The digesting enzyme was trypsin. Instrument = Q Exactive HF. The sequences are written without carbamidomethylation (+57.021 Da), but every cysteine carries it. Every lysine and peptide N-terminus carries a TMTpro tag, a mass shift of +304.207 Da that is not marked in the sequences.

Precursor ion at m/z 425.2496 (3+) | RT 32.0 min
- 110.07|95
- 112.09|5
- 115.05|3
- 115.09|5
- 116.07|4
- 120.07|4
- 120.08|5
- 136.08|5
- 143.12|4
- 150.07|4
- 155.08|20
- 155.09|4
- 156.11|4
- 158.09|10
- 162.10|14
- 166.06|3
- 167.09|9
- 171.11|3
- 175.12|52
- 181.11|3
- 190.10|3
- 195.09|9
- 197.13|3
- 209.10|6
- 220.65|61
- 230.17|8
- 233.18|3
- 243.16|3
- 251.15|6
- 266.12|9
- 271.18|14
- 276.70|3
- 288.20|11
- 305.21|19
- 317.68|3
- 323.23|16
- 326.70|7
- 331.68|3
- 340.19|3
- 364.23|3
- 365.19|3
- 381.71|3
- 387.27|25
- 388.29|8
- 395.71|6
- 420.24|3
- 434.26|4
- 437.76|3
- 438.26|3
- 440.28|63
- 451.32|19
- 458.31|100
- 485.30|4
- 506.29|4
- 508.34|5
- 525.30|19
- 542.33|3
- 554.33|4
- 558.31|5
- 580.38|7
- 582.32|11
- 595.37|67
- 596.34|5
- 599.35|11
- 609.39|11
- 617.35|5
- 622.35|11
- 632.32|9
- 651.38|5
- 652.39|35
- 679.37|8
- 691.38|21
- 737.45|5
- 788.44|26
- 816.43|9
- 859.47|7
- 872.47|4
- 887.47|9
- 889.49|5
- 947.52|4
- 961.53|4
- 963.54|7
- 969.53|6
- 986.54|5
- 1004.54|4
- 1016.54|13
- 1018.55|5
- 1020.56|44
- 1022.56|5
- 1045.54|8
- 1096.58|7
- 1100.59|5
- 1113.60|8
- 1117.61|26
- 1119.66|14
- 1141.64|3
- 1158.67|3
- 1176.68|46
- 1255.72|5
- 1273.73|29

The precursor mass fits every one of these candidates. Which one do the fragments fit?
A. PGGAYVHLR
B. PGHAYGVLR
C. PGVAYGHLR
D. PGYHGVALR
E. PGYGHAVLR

Answer: E, PGYGHAVLR.

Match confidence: 99%
What each peak is:
175.12 → y1
288.20 → y2
387.27 → y3
458.31 → y4
595.37 → y5
652.39 → y6
326.70 → y6++
872.47 → y8
622.35 → b3
679.37 → b4
816.43 → b5
887.47 → b6
986.54 → b7
158.09 → y1-NH3
271.18 → y2-NH3
651.38 → a4
788.44 → a5
859.47 → a6
1273.73 → p
266.12 → internal-GHA
365.19 → internal-GHAV
110.07 → imm. H
112.09 → imm. R-NH3
136.08 → imm. Y
305.21 → tag ion